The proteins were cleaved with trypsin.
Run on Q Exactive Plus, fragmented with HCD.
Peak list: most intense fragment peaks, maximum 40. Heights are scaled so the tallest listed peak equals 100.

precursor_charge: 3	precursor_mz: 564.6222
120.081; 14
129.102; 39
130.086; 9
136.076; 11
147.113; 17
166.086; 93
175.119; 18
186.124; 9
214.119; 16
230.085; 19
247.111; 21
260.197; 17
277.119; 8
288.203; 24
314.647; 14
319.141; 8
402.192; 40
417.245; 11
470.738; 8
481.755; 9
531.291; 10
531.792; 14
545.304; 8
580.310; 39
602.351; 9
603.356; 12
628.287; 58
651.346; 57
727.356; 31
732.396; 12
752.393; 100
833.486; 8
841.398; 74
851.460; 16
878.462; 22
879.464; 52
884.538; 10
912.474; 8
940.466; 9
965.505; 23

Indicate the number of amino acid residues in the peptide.
14 residues long.

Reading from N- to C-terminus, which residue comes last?
Arginine [R].

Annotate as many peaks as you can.
y6 at 752.39, b7 at 841.40, b5 at 628.29, y5 at 651.35, b3 at 402.19, y4 at 580.31, b6 at 727.36, y2 at 288.20, y8 at 965.51, y1 at 175.12, y7 at 851.46, internal VN at 214.12, b5++ at 314.65, imm(Y) at 136.08, y3 at 417.25, internal VN-CO at 186.12, b8 at 940.47, b8++ at 470.74, a8 at 912.47

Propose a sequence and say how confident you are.
RMNPEVNVTAYELR
Confidence: 99%